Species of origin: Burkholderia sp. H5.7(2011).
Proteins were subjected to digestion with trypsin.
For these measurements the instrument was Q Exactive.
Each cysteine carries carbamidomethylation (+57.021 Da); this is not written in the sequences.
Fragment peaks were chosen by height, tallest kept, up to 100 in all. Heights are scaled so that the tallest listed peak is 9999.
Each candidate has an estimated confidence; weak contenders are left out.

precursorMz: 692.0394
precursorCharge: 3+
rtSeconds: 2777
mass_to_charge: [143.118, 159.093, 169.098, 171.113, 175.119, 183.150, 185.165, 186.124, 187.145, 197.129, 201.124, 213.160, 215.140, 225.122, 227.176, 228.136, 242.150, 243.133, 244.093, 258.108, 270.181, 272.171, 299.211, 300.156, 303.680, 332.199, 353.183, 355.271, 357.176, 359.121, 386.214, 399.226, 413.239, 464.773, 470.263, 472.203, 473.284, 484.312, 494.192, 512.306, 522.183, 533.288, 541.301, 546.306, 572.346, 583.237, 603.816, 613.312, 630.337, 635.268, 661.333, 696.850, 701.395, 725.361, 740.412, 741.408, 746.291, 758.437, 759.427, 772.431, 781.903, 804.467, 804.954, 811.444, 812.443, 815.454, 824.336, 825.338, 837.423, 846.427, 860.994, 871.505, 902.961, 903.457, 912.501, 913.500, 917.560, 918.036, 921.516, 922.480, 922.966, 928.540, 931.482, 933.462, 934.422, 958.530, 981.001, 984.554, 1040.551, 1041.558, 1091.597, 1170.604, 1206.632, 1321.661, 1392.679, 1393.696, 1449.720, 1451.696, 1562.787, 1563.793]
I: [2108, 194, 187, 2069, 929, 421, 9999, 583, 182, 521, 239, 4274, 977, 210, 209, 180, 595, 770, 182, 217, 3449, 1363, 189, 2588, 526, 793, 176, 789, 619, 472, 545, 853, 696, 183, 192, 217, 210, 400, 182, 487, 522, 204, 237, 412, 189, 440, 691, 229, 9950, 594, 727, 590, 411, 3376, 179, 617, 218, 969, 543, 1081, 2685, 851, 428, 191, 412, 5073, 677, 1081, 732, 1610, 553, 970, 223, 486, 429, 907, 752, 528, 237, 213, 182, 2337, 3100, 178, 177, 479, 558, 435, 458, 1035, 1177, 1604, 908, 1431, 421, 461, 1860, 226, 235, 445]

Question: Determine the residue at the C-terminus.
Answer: Arginine [R].

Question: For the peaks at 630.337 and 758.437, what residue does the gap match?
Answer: The difference is 128.100, which corresponds to lysine (K), residue mass 128.095.

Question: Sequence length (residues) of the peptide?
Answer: The peptide is 19 residues long.

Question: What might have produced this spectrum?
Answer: IVGLELGADDYLGKPFNPR (confidence 99%)

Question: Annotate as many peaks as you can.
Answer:
143.118 int(GL-CO)
171.113 int(GL)
175.119 y1
185.165 a2
186.124 int(GK)
213.160 b2
215.140 int(LE-CO)
225.122 int(LE-H2O)
242.150 int(LGA)
243.133 int(LE)
244.093 int(GAD)
270.181 b3
272.171 y2
299.211 int(LGK)
300.156 int(GLE)
357.176 int(LGAD)
359.121 int(GADD)
386.214 y3
399.226 int(VGLE)
413.239 int(GLEL)
464.773 y8 2+
484.312 a5
512.306 b5
533.288 y4
546.306 y9 2+
603.816 y10 2+
613.312 y5-NH3
630.337 y5
661.333 y11 2+
696.850 y12 2+
725.361 y13 2+
741.408 y6-NH3
758.437 y6
781.903 y14 2+
815.454 y7
837.423 y15-H2O 2+
846.427 y15 2+
902.961 y16 2+
922.480 y17-H2O 2+
922.966 y17-NH3 2+
928.540 y8
931.482 y17 2+
981.001 y18 2+
1091.597 y9
1206.632 y10
1321.661 y11
1392.679 y12
1449.720 y13
1562.787 y14

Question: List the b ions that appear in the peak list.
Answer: b2, b3 and b5.

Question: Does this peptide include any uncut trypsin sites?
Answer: No missed cleavages.

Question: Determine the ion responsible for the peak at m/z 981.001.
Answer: m/z 981.001, ion y18 2+, the last 18 residues (VGLELGADDYLGKPFNPR), charge 2+.

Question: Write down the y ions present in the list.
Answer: y1, y2, y3, y4, y5, y6, y7, y8, y9, y10, y11, y12, y13, y14, y15, y16, y17 and y18.